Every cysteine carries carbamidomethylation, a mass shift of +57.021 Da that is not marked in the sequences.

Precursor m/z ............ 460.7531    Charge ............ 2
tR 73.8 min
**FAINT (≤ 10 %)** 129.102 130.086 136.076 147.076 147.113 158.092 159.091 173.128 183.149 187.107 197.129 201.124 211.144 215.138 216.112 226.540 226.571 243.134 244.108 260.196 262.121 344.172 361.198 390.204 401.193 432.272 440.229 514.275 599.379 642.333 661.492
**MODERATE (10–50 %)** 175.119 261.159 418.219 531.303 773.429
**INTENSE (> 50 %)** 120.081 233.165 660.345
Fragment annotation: immonium F = 120.08, y1-NH3 = 158.09, immonium W = 159.09, y1 = 175.12, internal-LE-CO = 215.14, internal-GW-CO = 216.11, a2 = 233.17, internal-LE = 243.13, internal-GW = 244.11, b2 = 261.16, y2-NH3 = 344.17, y2 = 361.20, b3 = 390.20, y3-NH3 = 401.19, y3 = 418.22, y4-NH3 = 514.28, y4 = 531.30, y5-H2O = 642.33, y5 = 660.35, y6 = 773.43
Matches:
* FLEIGWR, 99%
PTMs: none
Precursor error: +0.1 ppm
Intensity explained: 90%
Bonds covered: 6 of 6
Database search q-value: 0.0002
Protein match: Short-chain dehydrogenase (Ferpe_0485, H9UAT0)
Protein positions: 26-32
Protein's organism: Fervidobacterium pennivorans
Order taken from the database: none

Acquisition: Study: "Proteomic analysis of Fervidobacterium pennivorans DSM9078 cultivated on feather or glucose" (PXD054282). Material from Fervidobacterium pennivorans DSM 9078 was analysed. Conditions of this sample: strain: DSM 9078; genome: CP003260. Cleaved with trypsin. Instrument for these spectra: Orbitrap Exploris 480.